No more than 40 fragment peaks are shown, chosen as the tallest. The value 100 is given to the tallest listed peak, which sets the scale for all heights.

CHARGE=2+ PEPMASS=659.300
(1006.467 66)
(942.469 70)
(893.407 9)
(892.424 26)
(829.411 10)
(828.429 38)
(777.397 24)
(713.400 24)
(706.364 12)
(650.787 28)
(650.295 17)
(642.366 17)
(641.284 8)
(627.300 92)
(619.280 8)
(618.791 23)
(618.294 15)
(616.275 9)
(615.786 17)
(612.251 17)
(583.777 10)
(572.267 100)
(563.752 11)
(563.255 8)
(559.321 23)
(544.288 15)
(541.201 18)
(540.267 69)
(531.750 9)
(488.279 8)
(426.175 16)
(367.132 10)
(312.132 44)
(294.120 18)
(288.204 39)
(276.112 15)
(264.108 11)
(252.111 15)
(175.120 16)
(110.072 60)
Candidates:
1. SSHNDAM(ox)AAELR (confidence 0.99)
Chemical formula: C51H84N18O21S; Bonds covered: 9 of 11; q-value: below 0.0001; Protein match: DUF883 domain-containing protein (C3Y92_00885, A0A4P6HJA3); Protein positions: 5-16; Precursor neutral mass: 1316.585 Da
Ions assigned:
175.120 → y1
288.204 → y2
559.321 → y5
706.364 → y6
777.397 → y7
892.424 → y8
1006.467 → y9
572.267 → y10(2+)
615.786 → y11(2+)
312.132 → b3
426.175 → b4
541.201 → b5
713.400 → y7-CH4SO
828.429 → y8-CH4SO
942.469 → y9-CH4SO
540.267 → y10-CH4SO(2+)
563.752 → y10-NH3(2+)
294.120 → b3-H2O
627.300 → precursor-CH4SO(2+)
650.295 → precursor-H2O(2+)
650.787 → precursor-NH3(2+)
252.111 → int. HN
110.072 → imm(H)

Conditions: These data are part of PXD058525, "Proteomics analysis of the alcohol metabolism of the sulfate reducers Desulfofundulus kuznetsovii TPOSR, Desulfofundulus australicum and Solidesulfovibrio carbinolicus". Sample details: material: cells; genotype: wild type; treatment: electron donor: methanol; dose: 20 mM; medium: sulfate basal medium with cobalt and vitamin B12; time: mid-exponential phase. Digestion enzyme: trypsin. Instrument: Orbitrap Exploris 480 (fragmentation by HCD).